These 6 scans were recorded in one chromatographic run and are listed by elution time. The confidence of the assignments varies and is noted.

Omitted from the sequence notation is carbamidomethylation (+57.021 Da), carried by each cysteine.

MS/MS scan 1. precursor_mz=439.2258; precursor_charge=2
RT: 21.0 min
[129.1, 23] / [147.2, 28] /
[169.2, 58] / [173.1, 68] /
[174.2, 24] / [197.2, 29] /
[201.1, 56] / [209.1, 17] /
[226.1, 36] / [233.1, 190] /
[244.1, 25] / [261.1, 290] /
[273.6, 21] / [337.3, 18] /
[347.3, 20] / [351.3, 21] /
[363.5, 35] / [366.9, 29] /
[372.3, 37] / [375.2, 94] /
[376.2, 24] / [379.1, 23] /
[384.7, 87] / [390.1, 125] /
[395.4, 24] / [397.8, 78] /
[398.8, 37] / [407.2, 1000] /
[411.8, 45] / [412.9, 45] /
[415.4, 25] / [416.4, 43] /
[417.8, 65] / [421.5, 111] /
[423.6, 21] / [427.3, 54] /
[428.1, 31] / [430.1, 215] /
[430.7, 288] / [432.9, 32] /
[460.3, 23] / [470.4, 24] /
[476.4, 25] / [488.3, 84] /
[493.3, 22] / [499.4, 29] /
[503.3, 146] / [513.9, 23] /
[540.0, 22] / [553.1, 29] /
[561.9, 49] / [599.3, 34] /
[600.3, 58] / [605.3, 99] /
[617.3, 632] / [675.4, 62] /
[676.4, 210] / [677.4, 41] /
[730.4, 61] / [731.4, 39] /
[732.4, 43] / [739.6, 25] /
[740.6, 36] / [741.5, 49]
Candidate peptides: {"M(+15.99)LNLENK": 0.70, "M(+15.99)INLENK": 0.30}
The I/L forms fit the peaks equally well.
Observed mass: 876.437 Da
Annotation, assuming the first: 617.3 -> y5, 261.1 -> b2 or y2, 430.1 -> precursor-H2O++, 233.1 -> a2, 503.3 -> y4, 390.1 -> y3, 375.2 -> b3, 488.3 -> b4, 730.4 -> y6, 147.2 -> y1, 376.2 -> b3 13C, 129.1 -> y1-H2O, 460.3 -> a4

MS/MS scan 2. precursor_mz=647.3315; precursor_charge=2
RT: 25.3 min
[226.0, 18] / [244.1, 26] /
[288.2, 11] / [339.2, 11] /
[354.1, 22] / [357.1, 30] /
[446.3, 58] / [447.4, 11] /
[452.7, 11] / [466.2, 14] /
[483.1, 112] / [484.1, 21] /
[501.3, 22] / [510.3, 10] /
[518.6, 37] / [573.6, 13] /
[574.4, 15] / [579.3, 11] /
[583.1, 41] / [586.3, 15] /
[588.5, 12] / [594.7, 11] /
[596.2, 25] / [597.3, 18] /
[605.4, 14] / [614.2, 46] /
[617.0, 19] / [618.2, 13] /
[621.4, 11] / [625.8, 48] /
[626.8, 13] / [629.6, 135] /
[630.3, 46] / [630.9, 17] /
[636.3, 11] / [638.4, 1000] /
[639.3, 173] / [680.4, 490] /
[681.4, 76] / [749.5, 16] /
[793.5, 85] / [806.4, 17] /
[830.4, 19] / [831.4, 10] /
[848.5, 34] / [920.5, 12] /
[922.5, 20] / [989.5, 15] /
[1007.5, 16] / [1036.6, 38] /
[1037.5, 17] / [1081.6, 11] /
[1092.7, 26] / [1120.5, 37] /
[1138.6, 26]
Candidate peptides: {"EQNELPHGTIR": 0.99}
Theoretical neutral mass: 1292.6473 Da
Bonds covered: 5 of 10
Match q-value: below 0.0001
Observed mass: 1292.648 Da
Stretches of unproven order: N3-E4, P6-H7, G8-R11
Annotation: 638.4 -> precursor-H2O++, 680.4 -> y6, 483.1 -> b4-H2O, 793.5 -> y7, 681.4 -> y6 13C, 446.3 -> y4, 614.2 -> b5, 583.1 -> y10++, 1036.6 -> y9, 848.5 -> b7, 596.2 -> b5-H2O, 354.1 -> b3-H2O, 501.3 -> b4, 1037.5 -> y9 13C, 447.4 -> y4 13C

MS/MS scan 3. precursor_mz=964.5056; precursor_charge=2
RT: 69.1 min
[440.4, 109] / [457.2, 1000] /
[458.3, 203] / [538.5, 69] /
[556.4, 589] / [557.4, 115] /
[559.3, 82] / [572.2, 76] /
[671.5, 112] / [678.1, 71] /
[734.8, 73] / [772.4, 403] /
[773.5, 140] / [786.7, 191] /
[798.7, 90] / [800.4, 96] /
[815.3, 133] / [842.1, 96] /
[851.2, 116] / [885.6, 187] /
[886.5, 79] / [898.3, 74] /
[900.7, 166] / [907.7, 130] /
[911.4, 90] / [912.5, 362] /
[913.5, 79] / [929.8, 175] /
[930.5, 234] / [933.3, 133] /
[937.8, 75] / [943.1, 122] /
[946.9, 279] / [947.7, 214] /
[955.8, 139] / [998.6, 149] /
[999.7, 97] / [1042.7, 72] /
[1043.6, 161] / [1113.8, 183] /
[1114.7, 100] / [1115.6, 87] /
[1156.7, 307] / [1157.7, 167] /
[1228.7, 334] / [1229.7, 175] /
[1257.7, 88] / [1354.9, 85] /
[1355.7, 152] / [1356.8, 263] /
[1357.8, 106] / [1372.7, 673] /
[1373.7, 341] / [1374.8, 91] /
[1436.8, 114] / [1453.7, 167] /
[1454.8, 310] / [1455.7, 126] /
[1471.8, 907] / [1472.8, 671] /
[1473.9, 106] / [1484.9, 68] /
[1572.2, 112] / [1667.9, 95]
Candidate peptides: {"NLESQKDDLITDVPVNK": 0.99}
Theoretical neutral mass: 1926.9898 Da
Bonds covered: 14 of 16
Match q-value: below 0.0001
Observed mass: 1926.997 Da
Stretches of unproven order: P14-V15, N16-K17
Annotation: 457.2 -> y4, 1471.8 -> b13, 1372.7 -> b12, 1472.8 -> b13 13C, 556.4 -> y5, 772.4 -> y7, 912.5 -> b8-H2O, 1373.7 -> b12 13C, 1228.7 -> y11, 1454.8 -> b13-NH3, 1156.7 -> b10, 1356.8 -> y12, 930.5 -> b8, 458.3 -> y4 13C, 786.7 -> y14++, 885.6 -> y8, 1113.8 -> y10, 1229.7 -> y11 13C, 1157.7 -> b10 13C, 1453.7 -> b13-H2O, 1043.6 -> b9, 1355.7 -> b12-NH3, 998.6 -> y9, 773.5 -> y7 13C, 955.8 -> precursor-H2O++, 815.3 -> b7, 907.7 -> y16++, 1455.7 -> b13-NH3 13C, 851.2 -> y15++, 557.4 -> y5 13C, 671.5 -> y6, 440.4 -> y4-NH3, 1357.8 -> y12 13C, 1114.7 -> y10 13C, 999.7 -> y9 13C, 842.1 -> y15-H2O++, 1667.9 -> b15, 1257.7 -> b11, 886.5 -> y8 13C, 572.2 -> b5, 678.1 -> b12-H2O++, 538.5 -> y5-H2O, 1484.9 -> y13

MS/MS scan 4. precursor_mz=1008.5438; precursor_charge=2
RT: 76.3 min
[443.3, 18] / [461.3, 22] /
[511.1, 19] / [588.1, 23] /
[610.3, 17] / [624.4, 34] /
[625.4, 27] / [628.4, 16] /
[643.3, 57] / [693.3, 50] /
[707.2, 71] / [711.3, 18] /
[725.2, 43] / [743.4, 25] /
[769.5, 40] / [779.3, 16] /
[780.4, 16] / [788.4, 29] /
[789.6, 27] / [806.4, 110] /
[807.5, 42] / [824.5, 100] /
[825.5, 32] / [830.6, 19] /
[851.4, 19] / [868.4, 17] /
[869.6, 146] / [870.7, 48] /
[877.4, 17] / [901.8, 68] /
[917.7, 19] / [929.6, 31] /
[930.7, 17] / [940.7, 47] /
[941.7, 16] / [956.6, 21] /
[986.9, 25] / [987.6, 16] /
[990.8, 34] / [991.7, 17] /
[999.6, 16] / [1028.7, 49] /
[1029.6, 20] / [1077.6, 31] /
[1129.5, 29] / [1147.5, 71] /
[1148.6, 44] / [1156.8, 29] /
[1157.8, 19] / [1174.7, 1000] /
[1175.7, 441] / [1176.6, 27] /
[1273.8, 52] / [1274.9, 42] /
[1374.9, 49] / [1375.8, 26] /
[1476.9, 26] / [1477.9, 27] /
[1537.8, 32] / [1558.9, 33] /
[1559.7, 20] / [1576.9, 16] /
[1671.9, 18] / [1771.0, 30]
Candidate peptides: {"TITYYTVPHAPAQDIVVK": 0.99}
Theoretical neutral mass: 2015.0728 Da
Bonds covered: 11 of 17
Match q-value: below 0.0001
Observed mass: 2015.073 Da
Stretches of unproven order: T1-I2, T3-Y4, P11-D14, V17-K18
Annotation: 1174.7 -> y11, 1175.7 -> y11 13C, 869.6 -> y8, 824.5 -> b7-H2O, 1147.5 -> b10, 901.8 -> y16++, 1273.8 -> y12, 1374.9 -> y13, 870.7 -> y8 13C, 940.7 -> y9, 1148.6 -> b10 13C, 1274.9 -> y12 13C, 769.5 -> y14++, 624.4 -> b5-H2O, 1558.9 -> b14, 1537.8 -> y14, 1077.6 -> y10, 1771.0 -> b16, 1156.8 -> y11-H2O, 1375.8 -> y13 13C, 743.4 -> b6, 588.1 -> y11++, 461.3 -> b4-H2O, 1559.7 -> b14 13C, 1671.9 -> b15, 941.7 -> y9 13C

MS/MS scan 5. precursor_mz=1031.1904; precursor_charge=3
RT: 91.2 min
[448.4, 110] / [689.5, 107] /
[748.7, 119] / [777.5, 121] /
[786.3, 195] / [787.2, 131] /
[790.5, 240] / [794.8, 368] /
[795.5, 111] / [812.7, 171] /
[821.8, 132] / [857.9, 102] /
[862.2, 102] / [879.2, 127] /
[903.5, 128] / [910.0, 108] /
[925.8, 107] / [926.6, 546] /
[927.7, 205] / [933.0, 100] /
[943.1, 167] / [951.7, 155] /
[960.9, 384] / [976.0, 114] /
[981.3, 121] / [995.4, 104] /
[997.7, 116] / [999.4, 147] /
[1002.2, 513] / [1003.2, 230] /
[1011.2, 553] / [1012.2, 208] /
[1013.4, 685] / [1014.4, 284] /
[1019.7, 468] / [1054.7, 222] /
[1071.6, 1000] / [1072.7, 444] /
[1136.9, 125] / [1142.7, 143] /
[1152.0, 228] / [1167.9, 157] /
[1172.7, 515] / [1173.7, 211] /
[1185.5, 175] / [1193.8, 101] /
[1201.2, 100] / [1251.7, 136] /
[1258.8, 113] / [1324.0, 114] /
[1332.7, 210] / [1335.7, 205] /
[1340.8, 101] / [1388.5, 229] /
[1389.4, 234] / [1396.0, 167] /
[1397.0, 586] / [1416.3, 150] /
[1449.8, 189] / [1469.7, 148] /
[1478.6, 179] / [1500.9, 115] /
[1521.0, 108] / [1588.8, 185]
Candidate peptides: {"GSERPVAILCTSGTAAANYTPAIAESQISR": 0.90}
Theoretical neutral mass: 3090.5404 Da
Bonds covered: 8 of 29
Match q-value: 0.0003
Observed mass: 3090.549 Da
Stretches of unproven order: G1-A15, P21-A22, A24-E25, S26-R30
Annotation: 1071.6 -> y10, 1011.2 -> b20++, 1172.7 -> y11, 1002.2 -> b20-H2O++, 1072.7 -> y10 13C, 960.9 -> b19++, 790.5 -> y7, 1173.7 -> y11 13C, 1335.7 -> y12, 1449.8 -> y13, 951.7 -> b19-H2O++, 1142.7 -> b23-H2O++, 1251.7 -> b25++, 821.8 -> b17++, 903.5 -> y8, 879.2 -> b18++, 777.5 -> b16-H2O++, 1500.9 -> b15

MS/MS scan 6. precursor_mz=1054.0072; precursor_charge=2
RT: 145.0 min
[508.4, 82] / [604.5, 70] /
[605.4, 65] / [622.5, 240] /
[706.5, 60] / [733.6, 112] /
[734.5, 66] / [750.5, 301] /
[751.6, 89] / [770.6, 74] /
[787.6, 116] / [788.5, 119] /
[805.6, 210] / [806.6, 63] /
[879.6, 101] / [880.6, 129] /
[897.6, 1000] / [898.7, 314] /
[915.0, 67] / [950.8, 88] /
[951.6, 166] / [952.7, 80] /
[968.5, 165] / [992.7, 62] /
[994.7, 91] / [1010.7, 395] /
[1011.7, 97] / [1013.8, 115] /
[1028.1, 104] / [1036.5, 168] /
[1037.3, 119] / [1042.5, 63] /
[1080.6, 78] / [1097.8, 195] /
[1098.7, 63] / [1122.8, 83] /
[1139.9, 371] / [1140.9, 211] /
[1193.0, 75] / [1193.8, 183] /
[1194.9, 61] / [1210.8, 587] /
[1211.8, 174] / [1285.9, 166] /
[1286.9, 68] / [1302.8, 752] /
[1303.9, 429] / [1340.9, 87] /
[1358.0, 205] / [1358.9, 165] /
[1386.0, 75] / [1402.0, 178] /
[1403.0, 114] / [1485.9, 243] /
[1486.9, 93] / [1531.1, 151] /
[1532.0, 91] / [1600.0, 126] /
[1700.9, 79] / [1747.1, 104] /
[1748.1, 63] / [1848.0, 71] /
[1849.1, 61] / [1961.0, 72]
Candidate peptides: {"FNVSEEVYEIFQNTM(+15.99)LK": 0.99}
Theoretical neutral mass: 2105.9980 Da
Bonds covered: 13 of 16
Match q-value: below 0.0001
Observed mass: 2106.000 Da
Stretches of unproven order: F1-V3, S4-E5
Annotation: 897.6 -> y7, 1302.8 -> y10, 1210.8 -> b10, 1303.9 -> y10 13C, 1010.7 -> y8, 1139.9 -> y9, 898.7 -> y7 13C, 750.5 -> y6, 1485.9 -> b12, 622.5 -> y5, 1140.9 -> y9 13C, 805.6 -> b7, 1358.0 -> b11, 1097.8 -> b9, 1193.8 -> b10-NH3, 1402.0 -> y11, 1211.8 -> b10 13C, 951.6 -> b8-NH3, 1285.9 -> y10-NH3, 1358.9 -> b11 13C, 1531.1 -> y12, 880.6 -> y7-NH3, 1600.0 -> b13, 788.5 -> b7-NH3, 787.6 -> b7-H2O, 1403.0 -> y11 13C, 733.6 -> y6-NH3, 1747.1 -> y14, 879.6 -> y7-H2O, 1011.7 -> y8 13C, 1486.9 -> b12 13C, 1532.0 -> y12 13C, 751.6 -> y6 13C, 1340.9 -> b11-NH3, 1122.8 -> y9-NH3, 508.4 -> y4, 952.7 -> b8-NH3 13C, 1700.9 -> b14, 1080.6 -> b9-NH3, 1961.0 -> b16, 1848.0 -> b15, 604.5 -> y5-H2O, 1286.9 -> y10-NH3 13C, 734.5 -> y6-NH3 13C, 1098.7 -> b9 13C, 806.6 -> b7 13C, 1748.1 -> y14 13C, 992.7 -> y8-H2O, 1194.9 -> b10-NH3 13C, 1849.1 -> b15 13C, 706.5 -> b6

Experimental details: In terms of species, the sample is from Staphylococcus aureus subsp. aureus str. Newman. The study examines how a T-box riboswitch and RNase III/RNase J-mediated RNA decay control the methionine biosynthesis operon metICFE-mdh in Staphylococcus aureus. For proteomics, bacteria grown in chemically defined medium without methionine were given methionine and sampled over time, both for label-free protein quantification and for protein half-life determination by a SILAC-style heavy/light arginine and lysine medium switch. Sample conditions: strain: Newman; material: cells; medium: chemically defined medium without methionine; treatment: methionine addition after methionine deprivation; dose: 10 mM methionine; time: 60 min after methionine addition; method: Orbitrap Elite, label-free. The enzyme used for digestion was trypsin. Fragmentation by CID. MS2 resolution: low (0.5 m/z tolerance).